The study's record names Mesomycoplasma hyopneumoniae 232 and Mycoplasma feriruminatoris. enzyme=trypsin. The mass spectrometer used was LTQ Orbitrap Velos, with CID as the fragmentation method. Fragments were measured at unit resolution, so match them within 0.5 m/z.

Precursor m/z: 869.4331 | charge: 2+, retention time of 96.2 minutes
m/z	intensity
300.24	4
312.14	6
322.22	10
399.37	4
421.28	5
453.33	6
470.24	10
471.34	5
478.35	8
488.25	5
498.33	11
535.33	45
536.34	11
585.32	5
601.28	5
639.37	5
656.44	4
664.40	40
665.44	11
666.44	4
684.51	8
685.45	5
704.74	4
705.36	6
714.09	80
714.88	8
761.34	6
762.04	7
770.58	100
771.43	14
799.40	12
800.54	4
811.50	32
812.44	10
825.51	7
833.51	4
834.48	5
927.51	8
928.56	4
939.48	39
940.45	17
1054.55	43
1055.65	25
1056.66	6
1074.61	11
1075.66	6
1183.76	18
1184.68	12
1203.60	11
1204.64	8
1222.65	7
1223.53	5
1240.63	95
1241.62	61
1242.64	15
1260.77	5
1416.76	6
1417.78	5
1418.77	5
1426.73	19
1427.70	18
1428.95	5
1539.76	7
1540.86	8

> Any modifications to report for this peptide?
No, none to report.

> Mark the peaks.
{"b3+": 312.14, "y2+": 322.22, "y3+": 421.28, "y9++ or a4+": 470.24, "y4+": 478.35, "b4+": 498.33, "y5+": 535.33, "y5+ isotope": 536.34, "a6+": 656.44, "y6+": 664.40, "y6+ isotope": 665.44, "b6+": 684.51, "b6+ isotope": 685.45, "y13++": 714.09, "y14++": 770.58, "b7+": 799.40, "b7+ isotope": 800.54, "y7+": 811.50, "y7+ isotope": 812.44, "b9+": 927.51, "b9+ isotope": 928.56, "y9+": 939.48, "y9+ isotope": 940.45, "y10+": 1054.55, "y10+ isotope": 1055.65, "b10+": 1074.61, "b10+ isotope": 1075.66, "y11+": 1183.76, "y11+ isotope": 1184.68, "b11+": 1203.60, "b11+ isotope": 1204.64, "y12-H2O+": 1222.65, "y12+": 1240.63, "y12+ isotope": 1241.62, "b12+": 1260.77, "b14+": 1416.76, "b14+ isotope": 1417.78, "y13+": 1426.73, "y13+ isotope": 1427.70, "y14+": 1539.76, "y14+ isotope": 1540.86}

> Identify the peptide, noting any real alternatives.
VVLWGEDAGFEGGVFR
Estimated probability: 99%

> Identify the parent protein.
Pyruvate dehydrogenase (Lipoamide) e1-beta chain (pdhB, Q601D8, Mesomycoplasma hyopneumoniae), residues 29 to 44.

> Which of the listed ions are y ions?
y2, y3, y4, y5, y6, y7, y9, y10, y11, y12, y13 and y14.

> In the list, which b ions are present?
b3, b4, b6, b7, b9, b10, b11, b12 and b14.

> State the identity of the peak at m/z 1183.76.
m/z 1183.76, ion y11+, the last 11 residues (EDAGFEGGVFR), charge 1+.